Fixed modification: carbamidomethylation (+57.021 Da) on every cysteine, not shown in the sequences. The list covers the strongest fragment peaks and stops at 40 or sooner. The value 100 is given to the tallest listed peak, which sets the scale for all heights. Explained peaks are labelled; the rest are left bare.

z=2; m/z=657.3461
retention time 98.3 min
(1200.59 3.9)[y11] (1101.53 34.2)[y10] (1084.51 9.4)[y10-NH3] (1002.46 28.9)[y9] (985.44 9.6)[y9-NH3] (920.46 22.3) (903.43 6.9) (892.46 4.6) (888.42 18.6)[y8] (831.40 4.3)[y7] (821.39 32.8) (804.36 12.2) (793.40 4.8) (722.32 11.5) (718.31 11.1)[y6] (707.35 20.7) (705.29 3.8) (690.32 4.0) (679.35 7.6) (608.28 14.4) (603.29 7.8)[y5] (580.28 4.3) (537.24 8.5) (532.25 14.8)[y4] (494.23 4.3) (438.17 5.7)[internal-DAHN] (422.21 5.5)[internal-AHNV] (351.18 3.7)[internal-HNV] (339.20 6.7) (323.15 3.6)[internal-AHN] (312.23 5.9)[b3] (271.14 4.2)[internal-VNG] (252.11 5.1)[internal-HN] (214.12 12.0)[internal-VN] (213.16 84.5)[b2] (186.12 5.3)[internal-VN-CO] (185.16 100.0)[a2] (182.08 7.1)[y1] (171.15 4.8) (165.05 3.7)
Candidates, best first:
#1 LVVNGLDAHNVY	near certain, 99%
Mods: none
Molecular formula: C59H92N16O18
Mass error: +0.1 ppm
Explained intensity: 68%
From protein: Superoxide dismutase [Fe] (sodB, O67470)
Protein positions: 141-152
Protein's organism: Aquifex aeolicus
Measured neutral mass: 1312.678 Da
Termini: one end was not made by the enzyme
Order taken from the database: H9-V11

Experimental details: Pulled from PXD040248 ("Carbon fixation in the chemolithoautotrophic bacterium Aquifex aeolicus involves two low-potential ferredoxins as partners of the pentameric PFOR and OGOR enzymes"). Sample origin: Aquifex aeolicus. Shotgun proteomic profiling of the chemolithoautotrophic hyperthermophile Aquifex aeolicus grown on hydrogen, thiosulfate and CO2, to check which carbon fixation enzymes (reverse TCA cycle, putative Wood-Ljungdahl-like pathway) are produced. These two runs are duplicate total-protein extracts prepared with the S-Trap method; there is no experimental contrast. Experimental condition: strain: VF5; material: cells; medium: SME mineral medium with thiosulfate under H2/CO2; time: late exponential phase; extract: total protein extract (5% SDS), S-Trap digestion. The digesting enzyme was trypsin. The spectra come from Q Exactive, and fragmentation was by HCD.